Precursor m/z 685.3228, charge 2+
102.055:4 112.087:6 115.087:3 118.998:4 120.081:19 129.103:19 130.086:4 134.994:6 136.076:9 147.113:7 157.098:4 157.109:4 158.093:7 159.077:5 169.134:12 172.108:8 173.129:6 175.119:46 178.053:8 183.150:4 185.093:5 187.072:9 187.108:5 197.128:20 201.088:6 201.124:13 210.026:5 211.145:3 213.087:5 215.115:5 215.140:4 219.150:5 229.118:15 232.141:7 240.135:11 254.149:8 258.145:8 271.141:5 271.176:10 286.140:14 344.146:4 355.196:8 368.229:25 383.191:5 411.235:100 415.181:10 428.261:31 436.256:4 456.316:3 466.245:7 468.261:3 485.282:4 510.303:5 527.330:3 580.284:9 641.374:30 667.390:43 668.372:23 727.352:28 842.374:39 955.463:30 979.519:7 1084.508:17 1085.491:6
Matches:
* ADVELDFNGFSR: high
Modifications: none | Chemical formula: C60H88N16O21 | Calculated monoisotopic mass: 1368.6310 Da | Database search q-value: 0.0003 | From protein: Serine/arginine (SR)-type shuttling mRNA binding protein GBP2 (GBP2, P25555) | Organism: Saccharomyces cerevisiae | Order not shown by the fragments: A1-D2, G9-S11
Peak assignments:
y1 175.119
y4 466.245
y5 580.284
y6 727.352
y7 842.374
y8 955.463
y9 1084.508
b2 187.072
b3 286.140
b4 415.181
y1-H2O 157.109
y1-NH3 158.093
a2 159.077
a3 258.145
int. DVE 344.146
imm. E 102.055
imm. R-NH3 112.087
imm. F 120.081

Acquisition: Species in the dataset: Chlamydomonas reinhardtii and Saccharomyces cerevisiae. Yeast grown in full glucose medium, glass-bead lysis, GFP-Trap pull-down, on-bead trypsin digest, C18 stage tips; 30 cm C18 column, 90 min gradient, Q Exactive HF, data-dependent top15 HCD. Sample details: material: cell lysate; medium: full medium with 2% glucose; extract: GFP-Trap co-immunoprecipitation, on-bead tryptic digest. Proteins were digested with trypsin. Instrument for these spectra: Q Exactive HF. Note that fragments of known charge are reported as if singly charged.